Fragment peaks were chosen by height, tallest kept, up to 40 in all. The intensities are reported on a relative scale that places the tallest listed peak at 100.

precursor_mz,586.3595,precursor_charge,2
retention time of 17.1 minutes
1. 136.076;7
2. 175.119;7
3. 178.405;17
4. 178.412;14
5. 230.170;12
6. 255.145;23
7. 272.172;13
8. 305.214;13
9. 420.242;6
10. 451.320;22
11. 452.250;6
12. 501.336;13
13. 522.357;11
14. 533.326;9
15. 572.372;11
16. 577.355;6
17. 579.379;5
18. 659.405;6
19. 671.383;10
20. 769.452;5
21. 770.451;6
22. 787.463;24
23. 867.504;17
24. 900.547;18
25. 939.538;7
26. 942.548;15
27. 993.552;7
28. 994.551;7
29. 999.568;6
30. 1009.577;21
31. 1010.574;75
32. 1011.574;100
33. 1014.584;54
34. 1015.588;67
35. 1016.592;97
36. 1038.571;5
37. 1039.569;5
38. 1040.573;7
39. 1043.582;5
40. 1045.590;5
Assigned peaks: 175.119 y1 +R | 272.172 y2 +P | 671.383 y6 | 770.451 y7 +V | 501.336 b2 +(tmtpro)-PV | 572.372 b3 +A | 659.405 b4 +S | 787.463 b5 +Q | 900.547 b6 +L | 255.145 y2-NH3 | 769.452 b5-H2O | 577.355 p-H2O(2+) | 305.214 cleaved tag
Best candidate: (tmtpro)-PVASQLPR
Reliability: 99%
Molecular formula: C46[13C]7H91N13[15N]2O14; Mass error: -0.1 ppm; Matched intensity: 20%; Protein: Prohibitin 1 (PHB1, P35232); Residues: 98-105; Protein's organism: Homo sapiens; Order not shown by the fragments: none

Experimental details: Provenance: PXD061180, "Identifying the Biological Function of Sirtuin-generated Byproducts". The biological material was derived from Homo sapiens. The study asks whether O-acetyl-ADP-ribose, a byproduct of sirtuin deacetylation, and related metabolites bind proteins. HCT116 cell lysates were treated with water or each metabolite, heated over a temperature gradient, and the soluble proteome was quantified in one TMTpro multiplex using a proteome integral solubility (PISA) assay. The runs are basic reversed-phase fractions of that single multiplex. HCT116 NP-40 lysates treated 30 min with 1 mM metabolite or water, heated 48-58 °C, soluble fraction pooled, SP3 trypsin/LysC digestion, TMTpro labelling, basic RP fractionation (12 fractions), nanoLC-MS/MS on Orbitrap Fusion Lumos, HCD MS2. Proteolysis: trypsin. Recorded with HCD fragmentation (instrument: Orbitrap Fusion Lumos).